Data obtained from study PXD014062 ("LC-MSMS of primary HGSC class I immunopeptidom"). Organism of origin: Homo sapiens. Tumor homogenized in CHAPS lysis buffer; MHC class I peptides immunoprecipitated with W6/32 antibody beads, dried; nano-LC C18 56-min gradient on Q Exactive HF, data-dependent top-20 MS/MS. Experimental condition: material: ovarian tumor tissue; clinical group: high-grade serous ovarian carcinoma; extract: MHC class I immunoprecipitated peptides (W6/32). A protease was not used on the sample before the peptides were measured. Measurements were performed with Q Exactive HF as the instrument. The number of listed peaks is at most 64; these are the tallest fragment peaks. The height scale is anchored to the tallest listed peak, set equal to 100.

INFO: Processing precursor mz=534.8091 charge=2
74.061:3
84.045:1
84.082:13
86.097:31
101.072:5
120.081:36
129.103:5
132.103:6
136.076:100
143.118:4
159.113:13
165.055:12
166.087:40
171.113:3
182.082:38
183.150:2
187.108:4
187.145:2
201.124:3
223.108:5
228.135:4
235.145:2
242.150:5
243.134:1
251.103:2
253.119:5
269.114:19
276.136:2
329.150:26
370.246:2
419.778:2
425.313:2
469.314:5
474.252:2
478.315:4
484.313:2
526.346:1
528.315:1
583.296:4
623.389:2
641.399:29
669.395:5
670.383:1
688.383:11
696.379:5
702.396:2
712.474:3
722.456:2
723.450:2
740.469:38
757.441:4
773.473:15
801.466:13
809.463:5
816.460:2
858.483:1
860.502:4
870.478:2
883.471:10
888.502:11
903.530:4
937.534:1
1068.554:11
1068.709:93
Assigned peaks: y1 +F at 166.087 | y2 +Y at 329.150 | b3 +KQI at 370.246 | b4 +V at 469.314 | b6 +TA at 641.399 | b7 +V at 740.469 | b8 +Y at 903.530 | b6-H2O at 623.389 | b7-H2O at 722.456 | a7 at 712.474 | AV-CO internal at 143.118 | AV internal at 171.113 | VT internal at 201.124 | QI internal at 242.150 | imm T at 74.061 | imm Q-NH3 at 84.045 | imm K-NH3 at 84.082 | imm L/I at 86.097 | imm Q at 101.072 | imm F at 120.081 | imm Y at 136.076
Proposed sequence: KQIVTAVYF [very high, 99%]
Modified residues: none
Monoisotopic mass: 1067.6015 Da
Mass error: +2.0 ppm
Explained intensity: 51%
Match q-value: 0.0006
Protein: Serine/threonine-protein kinase SIK3 (SIK3, Q9Y2K2)
Location: 170-178
Species: Homo sapiens
Neutral mass: 1067.604 Da
Order taken from the database: K1-I3, T5-A6
Probable co-eluting peptide: SVMRLTISY [z=2] - y1 at 182.082 | b2 at 187.108 | y2 at 269.114 | b4 at 474.252 | b6 at 688.383 | b7 at 801.466 | y7 at 883.471 | b8 at 888.502